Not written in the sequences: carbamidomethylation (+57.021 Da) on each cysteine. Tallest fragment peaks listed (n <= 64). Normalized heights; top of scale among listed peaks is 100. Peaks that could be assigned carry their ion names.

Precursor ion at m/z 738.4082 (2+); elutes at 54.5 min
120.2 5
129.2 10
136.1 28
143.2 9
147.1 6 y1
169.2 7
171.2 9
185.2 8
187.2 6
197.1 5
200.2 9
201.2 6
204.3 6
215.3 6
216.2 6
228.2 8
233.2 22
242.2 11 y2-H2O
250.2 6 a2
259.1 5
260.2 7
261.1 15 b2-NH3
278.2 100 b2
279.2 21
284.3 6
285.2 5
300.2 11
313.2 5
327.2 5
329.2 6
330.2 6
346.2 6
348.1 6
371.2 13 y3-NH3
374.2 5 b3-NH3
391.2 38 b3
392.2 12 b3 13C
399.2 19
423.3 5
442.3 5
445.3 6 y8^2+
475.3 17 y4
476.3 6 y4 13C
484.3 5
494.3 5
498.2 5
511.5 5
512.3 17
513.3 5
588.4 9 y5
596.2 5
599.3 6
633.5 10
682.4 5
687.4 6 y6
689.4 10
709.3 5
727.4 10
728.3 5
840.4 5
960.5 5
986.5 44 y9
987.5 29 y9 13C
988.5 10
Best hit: YNLVPSDVISQIK [99%]
Calculated mass: 1474.8031 Da | Explained intensity: 46% | Bonds covered: 8 of 12 | Species: Escherichia coli | Measured neutral mass: 1474.802 Da

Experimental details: The sample material stems from Escherichia coli. Experimental condition: material: cell pellet; medium: Mueller-Hinton II broth; time: overnight culture. The protease here was trypsin. Note that the data were acquired on Orbitrap Fusion Lumos with HCD fragmentation. Low-resolution MS/MS; allow 0.5 m/z on fragment masses.